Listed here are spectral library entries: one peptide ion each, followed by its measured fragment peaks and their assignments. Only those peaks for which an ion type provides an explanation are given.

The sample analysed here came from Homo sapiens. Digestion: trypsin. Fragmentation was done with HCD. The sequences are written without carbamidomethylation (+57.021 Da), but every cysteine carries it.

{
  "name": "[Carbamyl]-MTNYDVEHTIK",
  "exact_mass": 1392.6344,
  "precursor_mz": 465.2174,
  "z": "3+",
  "mz_array": [102.055, 110.071, 129.102, 130.086, 136.076, 147.059, 147.113, 187.144, 215.139, 216.098, 239.114, 248.106, 249.655, 250.119, 258.090, 260.196, 267.109, 276.101, 278.114, 279.098, 305.172, 361.244, 363.710, 368.155, 372.134, 390.144, 393.139, 421.224, 459.215, 480.293, 498.303, 502.755, 517.206, 525.212, 551.264, 553.207, 559.774, 567.730, 601.296, 601.788, 609.334, 610.303, 627.346, 668.235, 726.415, 823.432, 841.442, 1004.503],
  "intensity_array": [34, 84, 94, 65, 100, 41, 82, 15, 13, 51, 21, 88, 20, 50, 12, 16, 13, 59, 18, 15, 11, 33, 32, 13, 19, 35, 11, 19, 25, 12, 53, 42, 14, 19, 18, 39, 32, 17, 12, 14, 23, 21, 88, 57, 50, 13, 92, 48],
  "ion": ["Imm-E", "Imm-H", "y1-H2O+", "y1-NH3+", "Imm-Y", "a1+", "y1+", "int(TI-CO)", "int(TI)", "int(TN)", "int(HT)", "a2+", "y4++", "int(NY-CO)", "b2-H2O+", "y2+", "int(EH)", "b2+", "int(NY)", "int(YD)", "y5-H2O++", "y3+", "y6++", "int(EHT)", "b3-H2O+", "b3+", "int(NYD)", "y7++", "prec-H2O+++", "y4-H2O+", "y4+", "y8++", "b8++", "a4+", "y9-NH3++", "b4+", "y9++", "b9++", "y10-H2O++", "y10-NH3++", "y5-H2O+", "y10++", "y5+", "b5+", "y6+", "y7-H2O+", "y7+", "y8+"]
}
P(correct): 99%